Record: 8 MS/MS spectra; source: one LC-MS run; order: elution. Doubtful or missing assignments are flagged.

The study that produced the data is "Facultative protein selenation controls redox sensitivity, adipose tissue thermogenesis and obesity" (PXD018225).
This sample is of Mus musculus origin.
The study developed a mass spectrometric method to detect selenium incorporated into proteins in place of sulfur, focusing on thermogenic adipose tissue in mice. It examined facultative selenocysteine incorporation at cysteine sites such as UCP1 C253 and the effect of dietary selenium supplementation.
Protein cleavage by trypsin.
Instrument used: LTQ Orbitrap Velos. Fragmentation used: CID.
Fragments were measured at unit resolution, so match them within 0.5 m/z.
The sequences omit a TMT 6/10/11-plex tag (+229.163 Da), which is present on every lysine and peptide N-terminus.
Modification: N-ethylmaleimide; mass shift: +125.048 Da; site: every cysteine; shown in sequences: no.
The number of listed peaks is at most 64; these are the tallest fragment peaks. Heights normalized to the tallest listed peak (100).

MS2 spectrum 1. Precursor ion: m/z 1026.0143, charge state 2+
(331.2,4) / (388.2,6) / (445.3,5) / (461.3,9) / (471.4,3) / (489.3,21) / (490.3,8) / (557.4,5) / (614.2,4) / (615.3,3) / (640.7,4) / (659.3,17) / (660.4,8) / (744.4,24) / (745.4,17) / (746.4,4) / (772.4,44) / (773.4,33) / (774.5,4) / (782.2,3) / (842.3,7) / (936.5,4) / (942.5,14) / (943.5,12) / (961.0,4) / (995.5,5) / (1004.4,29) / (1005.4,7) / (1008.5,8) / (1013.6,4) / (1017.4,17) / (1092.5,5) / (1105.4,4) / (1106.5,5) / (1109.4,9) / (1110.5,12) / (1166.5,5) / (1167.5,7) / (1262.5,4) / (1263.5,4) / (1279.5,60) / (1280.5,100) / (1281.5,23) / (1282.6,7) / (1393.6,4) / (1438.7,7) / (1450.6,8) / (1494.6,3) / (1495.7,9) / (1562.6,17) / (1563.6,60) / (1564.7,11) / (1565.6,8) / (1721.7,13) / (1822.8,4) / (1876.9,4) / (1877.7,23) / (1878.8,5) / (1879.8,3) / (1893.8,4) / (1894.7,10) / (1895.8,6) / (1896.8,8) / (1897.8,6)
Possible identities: {"TGTP[+15.9949]GLP[+15.9949]GPP[+15.9949]GPMGPP[+15.9949]GDR": "more likely than not, 65%"}
Marked peaks:
b1+	331.2
b2+	388.2
a3+	461.3
b3+	489.3
b3+ iso1	490.3
y5+	557.4
y6+	614.2
b5+	659.3
b5+ iso1	660.4
a6+	744.4
b6+	772.4
y8+	842.3
b8+	942.5
y10-NH3+	995.5
y11-NH3+	1092.5
y11+	1109.4
y12+	1166.5
y13-NH3+	1262.5
y13-NH3+ iso1	1263.5
y13+	1279.5
b14+	1494.6
y16+	1562.6
b18+	1876.9

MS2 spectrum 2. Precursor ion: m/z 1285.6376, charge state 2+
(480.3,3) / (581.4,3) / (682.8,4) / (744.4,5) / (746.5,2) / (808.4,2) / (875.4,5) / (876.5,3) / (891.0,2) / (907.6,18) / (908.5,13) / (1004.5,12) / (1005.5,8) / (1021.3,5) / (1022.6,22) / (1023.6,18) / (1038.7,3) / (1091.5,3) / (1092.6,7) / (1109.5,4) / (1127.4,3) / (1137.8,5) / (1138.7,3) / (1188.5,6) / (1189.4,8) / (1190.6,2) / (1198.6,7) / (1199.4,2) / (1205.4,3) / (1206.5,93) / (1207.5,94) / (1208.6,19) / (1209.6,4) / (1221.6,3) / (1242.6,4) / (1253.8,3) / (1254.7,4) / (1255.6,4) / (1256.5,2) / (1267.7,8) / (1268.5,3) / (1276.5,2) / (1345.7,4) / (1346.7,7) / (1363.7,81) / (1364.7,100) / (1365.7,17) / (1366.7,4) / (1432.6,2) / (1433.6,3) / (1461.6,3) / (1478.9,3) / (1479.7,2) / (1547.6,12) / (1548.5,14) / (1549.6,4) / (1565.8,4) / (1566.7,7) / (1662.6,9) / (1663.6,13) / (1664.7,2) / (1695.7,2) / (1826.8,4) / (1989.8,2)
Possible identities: {"SYTYMESDPEDDVYLKR with an M+1 precursor": "almost certain, 99%"}
Mods: only the fixed ones
Explained intensity: 48%
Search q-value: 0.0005
Taxon: Mus musculus
Marked peaks:
b2+	480.3
b3+	581.4
b4+	744.4
y4+	808.4
b5+	875.4
b5+ iso1	876.5
y5+	907.6
y5+ iso1	908.5
b6+	1004.5
y6+	1022.6
y6+ iso1	1023.6
b7+	1091.5
y7+	1137.8
y7+ iso1	1138.7
b8-H2O+	1188.5
b8+	1206.5
y9-H2O+	1345.7
y9-NH3+	1346.7
y9+	1363.7
b10+	1432.6
y10-NH3+	1461.6
b11+	1547.6
b11+ iso1	1548.5
y11+	1565.8
b12+	1662.6

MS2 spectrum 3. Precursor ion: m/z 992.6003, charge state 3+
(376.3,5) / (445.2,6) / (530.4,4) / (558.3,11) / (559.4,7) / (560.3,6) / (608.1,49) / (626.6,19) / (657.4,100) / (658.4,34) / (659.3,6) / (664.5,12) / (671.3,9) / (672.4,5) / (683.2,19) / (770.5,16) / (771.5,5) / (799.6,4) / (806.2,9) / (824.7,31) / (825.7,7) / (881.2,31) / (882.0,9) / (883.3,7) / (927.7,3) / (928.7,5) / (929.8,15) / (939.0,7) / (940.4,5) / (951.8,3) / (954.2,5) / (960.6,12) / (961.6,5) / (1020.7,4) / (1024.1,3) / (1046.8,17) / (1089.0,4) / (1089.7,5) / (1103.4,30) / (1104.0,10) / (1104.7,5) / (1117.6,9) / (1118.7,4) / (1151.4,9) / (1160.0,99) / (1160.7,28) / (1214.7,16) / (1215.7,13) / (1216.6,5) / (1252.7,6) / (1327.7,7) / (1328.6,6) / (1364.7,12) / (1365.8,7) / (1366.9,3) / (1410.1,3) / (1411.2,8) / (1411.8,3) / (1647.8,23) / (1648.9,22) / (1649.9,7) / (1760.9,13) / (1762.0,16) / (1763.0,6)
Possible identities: {"VKLEGHELPADLPPHLIPPSK with an M+1 precursor": "almost certain, 99%"}
Mods: only the fixed ones
Explained intensity: 73%
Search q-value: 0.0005
Taxon: Mus musculus
Marked peaks:
y1+	376.3
y2-H2O+	445.2
y9++	608.1
b7++	626.6
y4+	657.4
y10++	664.5
y17+++ or b8++	683.2
y5+	770.5
b3+	799.6
y13++	806.2
b11++	824.7
b12++	881.2
y6+	883.3
b4+	928.7
b13++	929.8
y7+	1020.7
y17++	1024.1
b15++	1046.8
b16++	1103.4
b6-H2O+	1104.7
y8+	1117.6
y8+ iso1	1118.7
b17++	1160.0
y9+	1214.7
y9+ iso1	1215.7
y10+	1327.7
y10+ iso1	1328.6
b8+	1364.7
b8+ iso1	1365.8
b11+	1647.8
b11+ iso1	1648.9
b12+	1760.9
b12+ iso1	1762.0

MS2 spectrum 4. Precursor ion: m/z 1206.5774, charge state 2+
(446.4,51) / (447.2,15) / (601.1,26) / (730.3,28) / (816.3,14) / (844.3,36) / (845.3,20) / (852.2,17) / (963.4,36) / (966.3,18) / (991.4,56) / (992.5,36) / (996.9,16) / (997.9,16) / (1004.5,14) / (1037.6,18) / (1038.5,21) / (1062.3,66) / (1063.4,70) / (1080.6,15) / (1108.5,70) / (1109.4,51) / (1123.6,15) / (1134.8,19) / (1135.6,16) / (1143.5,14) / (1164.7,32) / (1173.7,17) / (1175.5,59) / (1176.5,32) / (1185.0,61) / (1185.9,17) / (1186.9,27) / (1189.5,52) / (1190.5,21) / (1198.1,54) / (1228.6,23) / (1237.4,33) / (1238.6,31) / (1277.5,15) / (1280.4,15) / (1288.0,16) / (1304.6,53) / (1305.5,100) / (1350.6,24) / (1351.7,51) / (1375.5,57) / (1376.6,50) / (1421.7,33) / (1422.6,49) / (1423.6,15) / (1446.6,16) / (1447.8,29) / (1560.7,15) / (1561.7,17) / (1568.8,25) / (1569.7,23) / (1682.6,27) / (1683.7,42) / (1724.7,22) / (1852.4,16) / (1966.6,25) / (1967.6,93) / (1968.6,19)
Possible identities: {"E[-18.0106]MEENFALEAANYQDTIGR": "about even, 40%", "EME[-18.0106]ENFALEAANYQDTIGR": "about even, 40%", "EMEE[-18.0106]NFALEAANYQDTIGR": "less likely, 5%"}
Taxon: Mus musculus
Marked peaks (first sequence):
y4+	446.4
y4+ iso1	447.2
b3+	601.1
b4+	730.3
a5+	816.3
b5+	844.3
b5+ iso1	845.3
y7+	852.2
a6+	963.4
y8+	966.3
b6+	991.4
b6+ iso1	992.5
y9+	1037.6
b7+	1062.3
y10+	1108.5
y10+ iso1	1109.4
b8+	1175.5
b8+ iso1	1176.5
y11+	1237.4
y11+ iso1	1238.6
b9+	1304.6
y12+	1350.6
b10+	1375.5
b10+ iso1	1376.6
y13+	1421.7
b11+	1446.6
b12+	1560.7
b12+ iso1	1561.7
y14+	1568.8
y14+ iso1	1569.7

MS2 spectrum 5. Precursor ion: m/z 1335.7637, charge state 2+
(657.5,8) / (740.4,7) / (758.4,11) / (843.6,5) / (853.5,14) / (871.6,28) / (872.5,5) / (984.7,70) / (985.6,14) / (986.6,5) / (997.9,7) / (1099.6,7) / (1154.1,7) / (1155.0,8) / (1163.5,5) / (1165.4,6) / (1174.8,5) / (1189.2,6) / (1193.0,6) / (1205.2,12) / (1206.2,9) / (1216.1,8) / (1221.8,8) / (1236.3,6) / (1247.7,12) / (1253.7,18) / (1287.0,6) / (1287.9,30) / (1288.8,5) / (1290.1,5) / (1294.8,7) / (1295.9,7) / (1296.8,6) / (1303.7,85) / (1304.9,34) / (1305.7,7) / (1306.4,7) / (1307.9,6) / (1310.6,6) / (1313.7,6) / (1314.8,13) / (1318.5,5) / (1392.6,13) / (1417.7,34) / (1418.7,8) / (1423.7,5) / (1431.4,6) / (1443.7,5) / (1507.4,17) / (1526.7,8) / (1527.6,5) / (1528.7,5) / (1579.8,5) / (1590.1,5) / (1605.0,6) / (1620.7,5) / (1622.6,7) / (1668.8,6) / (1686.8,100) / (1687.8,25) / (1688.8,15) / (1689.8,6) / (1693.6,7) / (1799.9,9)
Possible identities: {"VQTVTLIPGDGIGPEISASVMK": "highly likely, 90%"}
Mods: only the fixed ones
Explained intensity: 46%
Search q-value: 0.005
Taxon: Mus musculus
Marked peaks:
b4+	657.5
b5-H2O+	740.4
b5+	758.4
a6+	843.6
b6-H2O+	853.5
b6+	871.6
b6+ iso1	872.5
b7+	984.7
b7+ iso1	985.6
y10+	1247.7
b10+	1253.7
b11+	1310.6
y12+	1417.7
y12+ iso1	1418.7
b12+	1423.7
y15-H2O+	1668.8
y15+	1686.8
y15+ iso1	1687.8
y16+	1799.9

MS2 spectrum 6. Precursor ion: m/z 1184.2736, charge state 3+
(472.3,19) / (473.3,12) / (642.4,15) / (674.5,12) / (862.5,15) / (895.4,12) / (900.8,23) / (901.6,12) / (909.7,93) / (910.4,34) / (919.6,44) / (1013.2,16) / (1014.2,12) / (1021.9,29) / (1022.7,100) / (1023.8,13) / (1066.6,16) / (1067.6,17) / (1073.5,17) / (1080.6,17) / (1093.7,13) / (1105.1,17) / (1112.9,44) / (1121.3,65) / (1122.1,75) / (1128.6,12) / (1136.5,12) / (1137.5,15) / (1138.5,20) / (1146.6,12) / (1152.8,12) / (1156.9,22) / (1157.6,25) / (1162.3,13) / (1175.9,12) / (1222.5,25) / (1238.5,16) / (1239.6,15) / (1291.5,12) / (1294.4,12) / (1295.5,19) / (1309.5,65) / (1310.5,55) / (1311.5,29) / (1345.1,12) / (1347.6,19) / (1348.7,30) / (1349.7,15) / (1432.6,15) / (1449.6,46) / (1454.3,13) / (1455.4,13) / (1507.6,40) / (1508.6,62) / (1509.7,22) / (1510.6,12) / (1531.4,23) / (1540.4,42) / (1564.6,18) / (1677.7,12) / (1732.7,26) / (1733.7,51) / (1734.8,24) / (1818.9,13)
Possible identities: {"LFSYM[+15.9949]YSTAPTPQ[+0.9840]PGTGGTPLAGFGYGLPISR": "about even, 40%", "LFSYM[+15.9949]YSTAPTPQPGTGGTPLAGFGYGLPISR with an M+1 precursor": "less likely, 20%"}
Marked peaks (first sequence):
y4+ or b2-H2O+	472.3
y6+	642.4
y13++	674.5
y8+	862.5
y19++	909.7
y21++	1022.7
y10+	1066.6
y22++	1073.5
b19-H2O++	1093.7
y23++	1121.3
y11+ or b7+	1137.5
y24++	1156.9
b8+	1238.5
b9-H2O+	1291.5
b9+	1309.5
b9+ iso1	1310.5
b24++	1345.1
y13+	1347.6
b11+	1507.6
y30++ or b28-H2O++	1531.4
b28++	1540.4
b13+	1733.7
b13+ iso1	1734.8

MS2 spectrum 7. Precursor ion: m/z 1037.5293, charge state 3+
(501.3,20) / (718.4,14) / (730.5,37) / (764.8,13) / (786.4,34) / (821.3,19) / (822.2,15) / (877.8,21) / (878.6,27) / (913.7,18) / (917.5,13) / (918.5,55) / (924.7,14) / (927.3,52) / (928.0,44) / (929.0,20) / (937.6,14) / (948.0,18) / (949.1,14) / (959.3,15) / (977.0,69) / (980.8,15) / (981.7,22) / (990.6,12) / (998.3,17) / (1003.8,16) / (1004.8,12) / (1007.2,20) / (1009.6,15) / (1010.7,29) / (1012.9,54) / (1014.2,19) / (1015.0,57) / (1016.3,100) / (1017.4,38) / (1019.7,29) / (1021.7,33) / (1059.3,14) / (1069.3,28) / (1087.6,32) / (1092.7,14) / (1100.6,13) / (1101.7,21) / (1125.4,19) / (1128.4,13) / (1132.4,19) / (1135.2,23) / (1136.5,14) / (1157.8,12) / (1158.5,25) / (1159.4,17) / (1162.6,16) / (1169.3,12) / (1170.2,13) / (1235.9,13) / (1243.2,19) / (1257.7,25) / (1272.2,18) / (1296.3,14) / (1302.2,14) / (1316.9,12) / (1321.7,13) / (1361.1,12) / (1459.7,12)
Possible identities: {"NMITGTAPLDGCILVVAANDGPMPQ[+0.9840]TR": "less likely, 35%", "NMITGTAPLDGCILVVAAN[+0.9840]DGPMPQTR": "less likely, 30%"}
Marked peaks (first sequence):
y6+	730.5
b7+	918.5
b15++	927.3
b16++	977.0
b17++	1012.9
y9+	1016.3
y9+ iso1	1017.4
y10+	1087.6
y11+	1158.5
y11+ iso1	1159.4
b20++	1162.6
y12+	1257.7
b23-H2O++	1296.3

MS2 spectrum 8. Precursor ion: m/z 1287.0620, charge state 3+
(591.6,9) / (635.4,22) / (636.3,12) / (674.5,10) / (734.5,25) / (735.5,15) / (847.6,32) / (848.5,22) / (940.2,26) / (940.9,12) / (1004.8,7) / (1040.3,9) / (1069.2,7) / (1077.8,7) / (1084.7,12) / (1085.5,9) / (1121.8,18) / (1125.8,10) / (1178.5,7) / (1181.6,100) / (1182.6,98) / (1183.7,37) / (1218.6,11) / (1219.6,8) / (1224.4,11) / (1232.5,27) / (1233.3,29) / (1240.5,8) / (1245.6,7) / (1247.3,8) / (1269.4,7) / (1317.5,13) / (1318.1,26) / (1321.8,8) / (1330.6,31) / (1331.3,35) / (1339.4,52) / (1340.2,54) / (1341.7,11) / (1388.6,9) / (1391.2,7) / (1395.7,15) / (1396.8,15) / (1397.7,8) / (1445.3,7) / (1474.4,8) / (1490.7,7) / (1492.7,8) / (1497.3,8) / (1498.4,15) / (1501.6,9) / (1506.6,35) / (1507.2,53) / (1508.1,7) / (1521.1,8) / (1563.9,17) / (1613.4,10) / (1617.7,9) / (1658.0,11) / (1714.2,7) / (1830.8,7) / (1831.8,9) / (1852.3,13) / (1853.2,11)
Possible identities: {"YLEVIPFSDIKDEAGNNVLTPPEAIQLGK with an M+1 precursor": "highly likely, 85%"}
Mods: only the fixed ones
Explained intensity: 41%
Taxon: Mus musculus
Marked peaks:
y9++	591.6
b3+	635.4
b3+ iso1	636.3
y4+	674.5
b4+	734.5
b4+ iso1	735.5
b5+	847.6
b5+ iso1	848.5
b12++	940.2
b14++	1040.3
y8+	1084.7
y8+ iso1	1085.5
b16++	1125.8
b8+	1178.5
y9+	1181.6
b18++	1232.5
b20++	1339.4
y11+	1395.7
y11+ iso1	1396.8
y24-H2O++	1497.3
y24++	1506.6